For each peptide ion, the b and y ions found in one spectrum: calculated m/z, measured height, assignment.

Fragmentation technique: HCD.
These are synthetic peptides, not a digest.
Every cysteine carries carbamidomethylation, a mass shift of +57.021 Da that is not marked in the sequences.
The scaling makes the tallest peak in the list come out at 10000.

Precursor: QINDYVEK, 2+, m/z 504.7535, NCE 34
BEGIN PEAKS
147.11  7080 "y1+"
242.15  536 "b2+"
276.16  7271 "y2+"
375.22  4355 "y3+"
538.29  5190 "y4+"
653.31  4031 "y5+"
767.36  10000 "y6+"
862.39  345 "b7+"
880.44  591 "y7+"
END PEAKS

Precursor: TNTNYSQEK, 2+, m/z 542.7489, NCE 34
BEGIN PEAKS
147.11  2238 "y1+"
216.10  9355 "b2+"
276.16  2083 "y2+"
317.15  888 "b3+"
404.21  1202 "y3+"
491.25  7676 "y4+"
654.31  6270 "y5+"
768.35  5845 "y6+"
869.40  10000 "y7+"
983.44  1019 "y8+"
END PEAKS

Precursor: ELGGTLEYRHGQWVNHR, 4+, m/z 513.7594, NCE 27
BEGIN PEAKS
175.12  270 "y1+"
243.13  275 "b2+"
312.18  103 "y2+"
356.19  71 "y5++"
426.22  499 "y3+"
448.73  1096 "y7++"
451.56  334 "y10+++"
458.22  95 "b5+"
494.58  465 "y11+++"
510.26  50 "b9++"
517.26  72 "y8++"
525.29  272 "y4+"
532.27  1589 "y12+++"
565.95  997 "y13+++"
584.96  1298 "y14+++"
595.31  134 "y9++"
603.97  10000 "y15+++"
641.66  167 "y16+++"
676.84  720 "y10++"
711.37  340 "y5+"
741.36  1288 "y11++"
797.90  335 "y12++"
839.43  47 "y6+"
848.43  74 "y13++"
896.45  113 "y7+"
905.45  58 "y15++"
END PEAKS

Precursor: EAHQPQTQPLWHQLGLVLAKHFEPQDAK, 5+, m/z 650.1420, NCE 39
BEGIN PEAKS
147.11  4514 "y1+"
218.15  8623 "y2+"
231.12  2932 "y4++"
333.18  2854 "y3+"
338.15  5117 "b3+"
346.16  697 "b6++"
396.69  892 "b7++"
461.24  664 "y4+"
466.20  8037 "b4+"
486.23  3616 "y8++"
550.28  486 "y9++"
558.29  10000 "y5+"
563.26  1307 "b5+"
585.80  480 "y10++"
642.34  865 "y11++"
687.33  1742 "y6+"
691.32  1569 "b6+"
691.88  646 "y12++"
706.38  481 "y18+++"
776.43  749 "y20+++"
776.93  478 "y14++"
791.38  315 "b13++"
792.36  784 "b7+"
833.47  1133 "y15++"
834.40  2981 "y7+"
876.43  281 "b15++"
897.50  490 "y16++"
966.03  654 "y17++"
971.46  2749 "y8+"
1099.55  817 "y9+"
1170.59  867 "y10+"
1283.67  663 "y11+"
1382.74  286 "y12+"
END PEAKS

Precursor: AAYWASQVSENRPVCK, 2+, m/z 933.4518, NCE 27
BEGIN PEAKS
147.11  591 "y1+"
306.14  3313 "b3+"
307.14  2412 "y2+"
492.22  3149 "b4+"
503.26  2703 "y4+"
563.26  3723 "b5+"
650.29  1285 "b6+"
652.32  1129 "y11++"
659.37  1119 "y5+"
687.84  1902 "y12++"
773.41  2454 "y6+"
778.35  1431 "b7+"
780.88  5503 "y13++"
860.40  1157 "b15++"
862.41  5405 "y14++"
877.42  1566 "b8+"
897.93  892 "y15++"
902.45  1709 "y7+"
989.48  10000 "y8+"
1088.55  4995 "y9+"
1216.61  2473 "y10+"
1303.64  9111 "y11+"
1363.64  1672 "b12+"
1374.68  5771 "y12+"
1559.76  566 "b14+"
1560.76  1868 "y13+"
END PEAKS

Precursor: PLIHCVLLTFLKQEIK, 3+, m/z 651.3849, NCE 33
BEGIN PEAKS
147.11  8545 "y1+"
211.14  10000 "b2+"
260.20  5786 "y2+"
311.16  3230 "b5++"
360.70  2698 "b6++"
417.24  2822 "b7++"
461.29  2251 "b4+"
517.30  2673 "y4+"
645.39  4707 "y5+"
720.39  4368 "b6+"
758.48  3430 "y6+"
814.96  4553 "y13++"
833.47  6216 "b7+"
846.98  3015 "b14++"
1006.59  4497 "y8+"
END PEAKS

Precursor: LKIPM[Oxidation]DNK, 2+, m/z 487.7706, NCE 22
BEGIN PEAKS
147.11  1376 "y1+"
242.19  5542 "b2+"
261.16  2634 "y2+"
355.27  3865 "b3+"
431.23  1682 "y7++"
523.22  159 "y4+"
620.27  10000 "y5+"
714.39  2085 "b6+"
733.35  7549 "y6+"
828.43  242 "b7+"
END PEAKS

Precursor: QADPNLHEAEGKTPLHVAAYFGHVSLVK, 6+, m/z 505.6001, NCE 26
BEGIN PEAKS
147.11  9038 "y1+"
200.10  963 "b2+"
246.18  1449 "y2+"
315.13  857 "b3+"
341.72  1925 "y6++"
370.23  684 "y7++"
430.91  1621 "y12+++"
443.76  1143 "y8++"
446.30  2881 "y4+"
476.60  2312 "y13+++"
525.29  3337 "y9++"
545.37  3145 "y5+"
546.64  5527 "y15+++"
560.81  6509 "y10++"
580.33  3831 "y16+++"
596.33  10000 "y11++"
645.86  5757 "y12++"
739.45  1653 "y7+"
END PEAKS

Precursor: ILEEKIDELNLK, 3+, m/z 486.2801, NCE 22
BEGIN PEAKS
147.11  170 "y1+"
227.18  1893 "b2+"
260.20  117 "y2+"
356.22  86 "b3+"
363.72  26 "b6++"
374.24  106 "y3+"
421.24  44 "b7++"
485.26  31 "b4+"
485.76  455 "b8++"
486.79  1102 "y8++"
487.32  185 "y4+"
542.30  237 "b9++"
551.31  882 "y9++"
599.32  40 "b10++"
613.36  75 "b5+"
615.83  10000 "y10++"
672.37  7466 "y11++"
731.39  423 "y6+"
844.48  258 "y7+"
972.57  31 "y8+"
1197.64  79 "b10+"
END PEAKS

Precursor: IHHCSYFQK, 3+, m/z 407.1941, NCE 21
BEGIN PEAKS
147.11  1299 "y1+"
194.61  318 "b3++"
251.15  946 "b2+"
274.62  515 "b4++"
318.14  1808 "b5++"
388.21  1455 "b3+"
399.67  671 "b6++"
416.69  1298 "y6++"
422.24  2081 "y3+"
473.21  653 "b7++"
485.22  2505 "y7++"
537.23  735 "b8++"
553.75  10000 "y8++"
635.27  640 "b5+"
672.34  932 "y5+"
798.34  455 "b6+"
832.37  688 "y6+"
945.40  518 "b7+"
END PEAKS

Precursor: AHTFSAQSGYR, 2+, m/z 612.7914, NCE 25
BEGIN PEAKS
175.12  376 "y1+"
209.10  9990 "b2+"
310.15  2993 "b3+"
395.20  268 "y3+"
457.22  496 "b4+"
482.24  679 "y4+"
508.74  116 "y9++"
544.25  392 "b5+"
577.27  2252 "y10++"
610.29  728 "y5+"
615.29  198 "b6+"
681.33  828 "y6+"
743.35  249 "b7+"
768.36  2192 "y7+"
915.43  4209 "y8+"
1016.48  10000 "y9+"
1050.46  117 "b10+"
END PEAKS

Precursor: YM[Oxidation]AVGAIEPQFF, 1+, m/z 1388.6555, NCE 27
BEGIN PEAKS
166.09  231 "y1+"
311.11  1221 "b2+"
313.15  402 "y2+"
382.14  2255 "b3+"
441.21  541 "y3+"
481.21  1923 "b4+"
538.27  10000 "y4+"
609.27  2708 "b6+"
667.31  1682 "y5+"
722.35  2252 "b7+"
851.40  3174 "b8+"
908.45  539 "y8+"
948.45  107 "b9+"
1007.52  158 "y9+"
1076.51  260 "b10+"
1078.56  161 "y10+"
1223.58  558 "b11+"
END PEAKS

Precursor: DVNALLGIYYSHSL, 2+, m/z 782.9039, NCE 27
BEGIN PEAKS
110.07  166 "imm H"
132.10  129 "y1+"
215.10  1346 "b2+"
219.13  208 "y2+"
329.15  4041 "b3+"
356.19  1753 "y3+"
400.18  8115 "b4+"
443.22  1648 "y4+"
513.27  4839 "b5+"
606.29  2068 "y5+"
626.35  1636 "b6+"
683.37  1394 "b7+"
717.36  134 "b13++"
769.35  4094 "y6+"
796.46  707 "b8+"
882.44  1367 "y7+"
939.46  10000 "y8+"
959.52  277 "b9+"
1052.54  6577 "y9+"
1165.63  2568 "y10+"
1236.66  801 "y11+"
1350.71  654 "y12+"
END PEAKS